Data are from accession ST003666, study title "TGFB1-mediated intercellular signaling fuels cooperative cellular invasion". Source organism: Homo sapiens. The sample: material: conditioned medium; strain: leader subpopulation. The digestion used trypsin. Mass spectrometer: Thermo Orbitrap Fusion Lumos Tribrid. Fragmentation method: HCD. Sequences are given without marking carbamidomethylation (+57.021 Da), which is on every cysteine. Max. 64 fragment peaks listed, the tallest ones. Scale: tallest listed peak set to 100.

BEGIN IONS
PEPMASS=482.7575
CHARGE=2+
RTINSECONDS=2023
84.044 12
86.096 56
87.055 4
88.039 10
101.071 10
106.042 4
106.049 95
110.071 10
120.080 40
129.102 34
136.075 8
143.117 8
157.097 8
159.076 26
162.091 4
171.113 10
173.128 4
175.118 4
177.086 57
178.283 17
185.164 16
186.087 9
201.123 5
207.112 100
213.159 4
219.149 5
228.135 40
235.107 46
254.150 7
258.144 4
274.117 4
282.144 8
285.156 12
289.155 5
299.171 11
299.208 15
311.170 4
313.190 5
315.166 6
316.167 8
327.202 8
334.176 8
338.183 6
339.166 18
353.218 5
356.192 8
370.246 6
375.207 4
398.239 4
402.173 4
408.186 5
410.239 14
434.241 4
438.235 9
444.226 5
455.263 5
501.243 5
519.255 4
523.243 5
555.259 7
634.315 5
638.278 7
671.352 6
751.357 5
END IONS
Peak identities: y1 106.049 | y2 177.086 | b2 235.107 | b3 334.176 | b5 519.255 | y1-H2O 88.039 | y2-H2O 159.076 | y3-H2O 258.144 | y4-H2O 315.166 | b3-H2O 316.167 | b4-H2O 444.226 | b5-H2O 501.243 | b7-H2O 671.352 | a2 207.112 | GV-CO internal 129.102 | GL-CO internal 143.117 | GV internal 157.097 | GL internal 171.113 | QG internal 186.087 | VQ internal 228.135 | VQG internal 285.156 | QGL internal 299.171 | GLGV internal 327.202 | QGLG internal 356.192 | VQGL internal 398.239 | Q-NH3 immonium 84.044 | L/I immonium 86.096 | Q immonium 101.071 | F immonium 120.080
Likeliest peptide: SFVQGLGVAS, probability 0.99
Elemental formula: C43H69N11O14
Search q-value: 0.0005
Precursor neutral mass: 963.500 Da
Termini: one end was not made by the enzyme